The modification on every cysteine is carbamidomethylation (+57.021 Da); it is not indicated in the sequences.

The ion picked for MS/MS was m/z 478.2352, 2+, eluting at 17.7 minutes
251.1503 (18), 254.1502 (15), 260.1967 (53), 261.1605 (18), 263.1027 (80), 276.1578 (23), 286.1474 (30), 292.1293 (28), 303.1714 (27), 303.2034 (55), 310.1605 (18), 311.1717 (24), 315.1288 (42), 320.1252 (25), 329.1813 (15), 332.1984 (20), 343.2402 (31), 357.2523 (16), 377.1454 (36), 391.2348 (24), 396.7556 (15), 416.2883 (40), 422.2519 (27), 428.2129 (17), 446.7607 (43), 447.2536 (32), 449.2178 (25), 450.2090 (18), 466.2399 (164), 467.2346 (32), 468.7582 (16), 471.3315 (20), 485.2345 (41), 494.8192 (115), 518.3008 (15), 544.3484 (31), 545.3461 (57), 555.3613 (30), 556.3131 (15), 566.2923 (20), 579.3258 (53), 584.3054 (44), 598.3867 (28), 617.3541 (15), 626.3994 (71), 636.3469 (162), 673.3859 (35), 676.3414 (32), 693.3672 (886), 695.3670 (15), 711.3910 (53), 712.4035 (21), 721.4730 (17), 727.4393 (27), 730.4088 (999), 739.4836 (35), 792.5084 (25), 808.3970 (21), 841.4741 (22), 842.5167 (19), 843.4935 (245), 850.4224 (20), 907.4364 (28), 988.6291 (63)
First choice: DFGGLYQR
Assignment confidence: 99%
Formula: C43H62N12O13
Calculated monoisotopic mass: 954.4559 Da
Precursor mass error: -0.1 ppm
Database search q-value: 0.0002
Taxon: Myxococcus xanthus
Precursor neutral mass: 954.456 Da
Residues the ladder does not order: D1-F2, Y6-R8
Assigned peaks: 466.2399 (y3) | 579.3258 (y4) | 636.3469 (y5) | 693.3672 (y6) | 263.1027 (b2) | 320.1252 (b3) | 377.1454 (b4) | 286.1474 (y2-NH3) | 449.2178 (y3-NH3) | 310.1605 (y5-NH3^2) | 676.3414 (y6-NH3) | 292.1293 (a3)
Probable second peptide in the scan: IIGEQLGVK (2+), giving 303.2034 (y3) | 416.2883 (y4) | 544.3484 (y5) | 673.3859 (y6) | 730.4088 (y7) | 843.4935 (y8)

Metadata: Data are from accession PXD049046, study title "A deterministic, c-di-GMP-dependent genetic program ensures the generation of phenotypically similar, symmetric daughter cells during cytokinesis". The material is from Myxococcus xanthus. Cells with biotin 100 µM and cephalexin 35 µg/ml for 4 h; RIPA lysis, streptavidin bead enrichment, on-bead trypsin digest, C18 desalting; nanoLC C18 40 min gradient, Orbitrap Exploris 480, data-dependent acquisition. Sample details: material: cells; treatment: biotin 100 µM and cephalexin 35 µg/ml; time: 4 h; medium: 1% CTT liquid medium; extract: streptavidin enrichment of biotinylated proteins, on-bead tryptic digest. Digestion of the proteins employed trypsin. Instrument: Orbitrap Exploris 480, HCD.